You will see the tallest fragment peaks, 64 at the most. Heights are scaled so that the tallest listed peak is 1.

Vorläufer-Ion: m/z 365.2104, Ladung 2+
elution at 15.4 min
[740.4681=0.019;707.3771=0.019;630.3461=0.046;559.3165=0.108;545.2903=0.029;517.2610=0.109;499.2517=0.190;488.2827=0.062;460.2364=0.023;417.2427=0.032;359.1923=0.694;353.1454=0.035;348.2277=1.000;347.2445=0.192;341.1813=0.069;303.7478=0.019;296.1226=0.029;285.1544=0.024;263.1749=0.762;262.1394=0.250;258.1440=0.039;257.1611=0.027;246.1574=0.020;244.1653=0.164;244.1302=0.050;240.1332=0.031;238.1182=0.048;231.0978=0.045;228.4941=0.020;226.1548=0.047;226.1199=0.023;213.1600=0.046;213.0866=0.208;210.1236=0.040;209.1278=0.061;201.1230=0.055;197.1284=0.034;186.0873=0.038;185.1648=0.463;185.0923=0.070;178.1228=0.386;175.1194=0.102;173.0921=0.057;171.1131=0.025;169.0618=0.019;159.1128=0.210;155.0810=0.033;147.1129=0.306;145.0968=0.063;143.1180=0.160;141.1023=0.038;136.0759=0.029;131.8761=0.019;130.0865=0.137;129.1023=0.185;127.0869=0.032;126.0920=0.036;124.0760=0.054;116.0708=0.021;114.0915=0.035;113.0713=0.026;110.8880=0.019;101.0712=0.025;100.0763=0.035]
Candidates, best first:
1) VIGTPDK (0.98)
Chemical formula: C32H56N8O11
Precursor mass error: -0.8 ppm
Share of listed intensity explained: 35%
Backbone bonds with an ion: 6 of 6
Order taken from the database: none
Fragment assignments:
[740.4681=0.019 (?);707.3771=0.019 (?);630.3461=0.046 (y6);559.3165=0.108 (?);545.2903=0.029 (?);517.2610=0.109 (y5);499.2517=0.190 (y5-18);488.2827=0.062 (?);460.2364=0.023 (y4);417.2427=0.032 (?);359.1923=0.694 (y3);353.1454=0.035 (?);348.2277=1.000 (?);347.2445=0.192 (?);341.1813=0.069 (y3-18);303.7478=0.019 (?);296.1226=0.029 (?);285.1544=0.024 (?);263.1749=0.762 (?);262.1394=0.250 (y2);258.1440=0.039 (?);257.1611=0.027 (?);246.1574=0.020 (?);244.1653=0.164 (?);244.1302=0.050 (y2-18);240.1332=0.031 (?);238.1182=0.048 (?);231.0978=0.045 (?);228.4941=0.020 (?);226.1548=0.047 (?);226.1199=0.023 (?);213.1600=0.046 (b2);213.0866=0.208 (?);210.1236=0.040 (?);209.1278=0.061 (?);201.1230=0.055 (?);197.1284=0.034 (?);186.0873=0.038 (?);185.1648=0.463 (a2);185.0923=0.070 (?);178.1228=0.386 (?);175.1194=0.102 (?);173.0921=0.057 (?);171.1131=0.025 (?);169.0618=0.019 (?);159.1128=0.210 (?);155.0810=0.033 (?);147.1129=0.306 (y1);145.0968=0.063 (?);143.1180=0.160 (?);141.1023=0.038 (?);136.0759=0.029 (?);131.8761=0.019 (?);130.0865=0.137 (y1-17);129.1023=0.185 (y1-18);127.0869=0.032 (?);126.0920=0.036 (?);124.0760=0.054 (?);116.0708=0.021 (?);114.0915=0.035 (?);113.0713=0.026 (?);110.8880=0.019 (?);101.0712=0.025 (?);100.0763=0.035 (?)]

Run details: Derived from Drosophila melanogaster. Sample details: extract: affinity pull-down. Proteins were proteolysed with trypsin. Acquired on Q Exactive with HCD.